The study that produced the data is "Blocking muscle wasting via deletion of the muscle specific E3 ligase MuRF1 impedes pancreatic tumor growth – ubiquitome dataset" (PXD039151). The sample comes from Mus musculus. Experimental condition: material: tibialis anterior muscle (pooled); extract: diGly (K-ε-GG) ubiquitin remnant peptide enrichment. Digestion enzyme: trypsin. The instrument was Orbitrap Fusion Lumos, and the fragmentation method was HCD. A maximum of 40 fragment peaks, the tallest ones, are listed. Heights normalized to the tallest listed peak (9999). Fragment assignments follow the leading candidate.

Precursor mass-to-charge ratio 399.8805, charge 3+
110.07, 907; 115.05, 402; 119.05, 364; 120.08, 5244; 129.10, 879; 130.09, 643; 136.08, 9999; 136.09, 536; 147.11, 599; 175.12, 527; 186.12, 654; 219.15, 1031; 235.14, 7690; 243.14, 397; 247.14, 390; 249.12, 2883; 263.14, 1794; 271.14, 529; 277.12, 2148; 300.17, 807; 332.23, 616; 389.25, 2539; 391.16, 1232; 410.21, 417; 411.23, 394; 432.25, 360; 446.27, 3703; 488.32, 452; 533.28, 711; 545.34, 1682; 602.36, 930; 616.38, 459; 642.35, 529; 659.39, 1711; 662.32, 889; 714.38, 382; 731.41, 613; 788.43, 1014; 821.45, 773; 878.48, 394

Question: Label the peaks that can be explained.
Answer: y1 +K (147.11), y2 +K(gg) (389.25), y3 +G (446.27), y4 +V (545.34), y5 +N (659.39), y6 +E (788.43), b2 +YV (263.14), b3 +F (410.21), y1-H2O (129.10), y1-NH3 (130.09), y5-NH3 (642.35), a2 (235.14), int(VF-CO) (219.15), int(VF) (247.14), int(FE-CO) (249.12), int(NVG) (271.14), int(FE) (277.12), int(GK(gg)) (300.17), int(FEN) (391.16), immonium F (120.08), immonium Y (136.08)

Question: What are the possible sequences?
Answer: YVFENVGK(gg)K [99%]

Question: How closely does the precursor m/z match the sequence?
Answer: Calc. m/z 399.8803, error +0.6 ppm.

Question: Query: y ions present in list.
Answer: y1, y2, y3, y4, y5 and y6.